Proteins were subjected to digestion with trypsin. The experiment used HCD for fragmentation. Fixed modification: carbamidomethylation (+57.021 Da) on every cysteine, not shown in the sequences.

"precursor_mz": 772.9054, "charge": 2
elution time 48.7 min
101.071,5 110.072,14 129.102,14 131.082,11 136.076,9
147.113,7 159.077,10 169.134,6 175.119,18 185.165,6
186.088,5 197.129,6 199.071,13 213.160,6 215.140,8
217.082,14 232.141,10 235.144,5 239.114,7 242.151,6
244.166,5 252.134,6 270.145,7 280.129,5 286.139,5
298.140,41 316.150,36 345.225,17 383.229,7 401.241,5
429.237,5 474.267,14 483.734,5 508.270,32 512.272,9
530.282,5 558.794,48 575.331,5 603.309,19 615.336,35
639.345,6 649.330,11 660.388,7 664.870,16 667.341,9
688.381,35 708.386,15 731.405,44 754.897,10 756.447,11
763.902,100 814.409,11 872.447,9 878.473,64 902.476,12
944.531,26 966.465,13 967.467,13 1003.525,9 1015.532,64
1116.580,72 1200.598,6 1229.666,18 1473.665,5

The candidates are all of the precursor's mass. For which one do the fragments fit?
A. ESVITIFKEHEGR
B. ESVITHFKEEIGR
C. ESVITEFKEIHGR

Answer: B

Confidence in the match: 99%
What each peak is: immonium H 110.072 | y1 175.119 | internal VI-28 185.165 | internal IT-18 197.129 | b2-18 199.071 | internal VI 213.160 | internal IT 215.140 | b2 217.082 | y2 232.141 | internal TH 239.114 | b3-18 298.140 | b3 316.150 | y3 345.225 | a4 401.241 | b4 429.237 | y4 474.267 | y8(2+) 508.270 | b5-18 512.272 | b5 530.282 | y9(2+) 558.794 | y5 603.309 | y10(2+) 615.336 | a6 639.345 | b6-18 649.330 | y11(2+) 664.870 | b6 667.341 | y12(2+) 708.386 | y6 731.405 | prec-18(2+) 763.902 | b7 814.409 | y7 878.473 | y8 1015.532 | y9 1116.580 | b10 1200.598 | y10 1229.666